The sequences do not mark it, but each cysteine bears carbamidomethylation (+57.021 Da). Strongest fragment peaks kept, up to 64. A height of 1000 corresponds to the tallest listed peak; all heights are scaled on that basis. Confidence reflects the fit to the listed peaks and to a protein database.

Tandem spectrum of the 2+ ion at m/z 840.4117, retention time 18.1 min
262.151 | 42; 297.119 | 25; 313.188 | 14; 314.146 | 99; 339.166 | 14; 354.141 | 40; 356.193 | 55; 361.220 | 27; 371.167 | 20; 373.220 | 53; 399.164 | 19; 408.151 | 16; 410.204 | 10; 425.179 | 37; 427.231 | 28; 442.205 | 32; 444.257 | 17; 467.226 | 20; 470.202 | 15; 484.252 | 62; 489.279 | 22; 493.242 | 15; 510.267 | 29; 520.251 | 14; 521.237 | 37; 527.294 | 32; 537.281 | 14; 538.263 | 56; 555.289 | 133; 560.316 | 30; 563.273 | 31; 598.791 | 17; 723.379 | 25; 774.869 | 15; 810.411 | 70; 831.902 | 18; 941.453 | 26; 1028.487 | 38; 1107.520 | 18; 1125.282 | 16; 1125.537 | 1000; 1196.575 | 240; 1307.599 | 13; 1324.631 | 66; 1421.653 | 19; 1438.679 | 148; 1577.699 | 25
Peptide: LQNQAPSMSYAQVSR - 0.99
Elemental formula: C70H114N22O24S | Monoisotopic mass: 1678.8097 Da | Precursor error: -0.5 ppm | Bond coverage: 12 of 14 | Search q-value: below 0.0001
Peaks accounted for:
262.151 | 42 (y2); 297.119 | 25 (n/a); 313.188 | 14 (n/a); 314.146 | 99 (int(NQA)); 339.166 | 14 (b3-NH3); 354.141 | 40 (n/a); 356.193 | 55 (b3); 361.220 | 27 (y3); 371.167 | 20 (int(QNQ)); 373.220 | 53 (n/a); 399.164 | 19 (n/a); 408.151 | 16 (n/a); 410.204 | 10 (n/a); 425.179 | 37 (n/a); 427.231 | 28 (n/a); 442.205 | 32 (int(QNQA)); 444.257 | 17 (n/a); 467.226 | 20 (b4-NH3); 470.202 | 15 (n/a); 484.252 | 62 (b4); 489.279 | 22 (y4); 493.242 | 15 (n/a); 510.267 | 29 (n/a); 520.251 | 14 (n/a); 521.237 | 37 (n/a); 527.294 | 32 (a5); 537.281 | 14 (b5-H2O); 538.263 | 56 (b5-NH3); 555.289 | 133 (b5); 560.316 | 30 (y5); 563.273 | 31 (y10++); 598.791 | 17 (y11++); 723.379 | 25 (y6); 774.869 | 15 (y14-H2O++); 810.411 | 70 (y7); 831.902 | 18 (prec-NH3++); 941.453 | 26 (y8); 1028.487 | 38 (y9); 1107.520 | 18 (y10-H2O); 1125.282 | 16 (n/a); 1125.537 | 1000 (y10); 1196.575 | 240 (y11); 1307.599 | 13 (y12-NH3); 1324.631 | 66 (y12); 1421.653 | 19 (y13-NH3); 1438.679 | 148 (y13); 1577.699 | 25 (n/a)

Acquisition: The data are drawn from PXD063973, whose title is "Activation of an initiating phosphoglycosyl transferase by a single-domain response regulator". The sample was prepared from Myxococcus xanthus DK 1622. Recorded for this sample: strain: DK1622 background; material: cells. Proteolysis: trypsin. Fragmentation: HCD; instrument: Orbitrap Exploris 480.